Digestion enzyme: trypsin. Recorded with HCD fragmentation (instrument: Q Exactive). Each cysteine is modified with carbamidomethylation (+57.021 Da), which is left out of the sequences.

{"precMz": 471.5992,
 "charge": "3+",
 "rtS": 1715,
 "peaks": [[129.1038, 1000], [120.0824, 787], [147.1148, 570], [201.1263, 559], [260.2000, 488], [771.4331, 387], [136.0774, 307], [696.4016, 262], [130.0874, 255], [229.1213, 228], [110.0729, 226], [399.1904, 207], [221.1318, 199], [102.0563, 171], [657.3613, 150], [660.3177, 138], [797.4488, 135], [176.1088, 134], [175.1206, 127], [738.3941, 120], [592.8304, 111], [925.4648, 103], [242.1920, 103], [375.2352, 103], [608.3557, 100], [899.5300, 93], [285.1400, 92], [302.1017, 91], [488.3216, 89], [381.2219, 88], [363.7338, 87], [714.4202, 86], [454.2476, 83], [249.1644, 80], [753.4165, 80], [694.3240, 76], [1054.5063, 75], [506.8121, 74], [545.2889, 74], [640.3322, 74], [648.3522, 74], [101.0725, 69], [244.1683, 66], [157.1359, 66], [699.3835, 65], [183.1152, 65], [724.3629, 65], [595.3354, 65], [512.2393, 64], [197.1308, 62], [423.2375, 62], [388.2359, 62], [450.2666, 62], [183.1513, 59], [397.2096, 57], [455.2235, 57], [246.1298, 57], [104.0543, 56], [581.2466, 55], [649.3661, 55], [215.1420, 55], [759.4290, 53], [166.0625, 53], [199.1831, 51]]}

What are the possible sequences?
VEGDLKGPEIDIK [0.99]

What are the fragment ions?
147.1148 (y1 +K), 260.2000 (y2 +I), 714.4202 (y6), 771.4331 (y7 +G), 899.5300 (y8 +K), 450.2666 (y8(2+)), 506.8121 (y9(2+) +L), 592.8304 (y11(2+) +GD), 657.3613 (y12(2+) +E), 229.1213 (b2 +VE), 699.3835 (b7), 925.4648 (b9 +PE), 129.1038 (y1-H2O), 130.0874 (y1-NH3), 696.4016 (y6-H2O), 753.4165 (y7-H2O), 648.3522 (y12-H2O(2+)), 201.1263 (a2), 302.1017 (internal EGD), 397.2096 (internal GPEI), 102.0563 (E immonium)

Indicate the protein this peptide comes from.
Neuroblast differentiation-associated protein AHNAK (AHNAK, Q09666), residues 4410 to 4422.

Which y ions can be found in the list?
y1, y2, y6, y7, y8, y9, y11 and y12.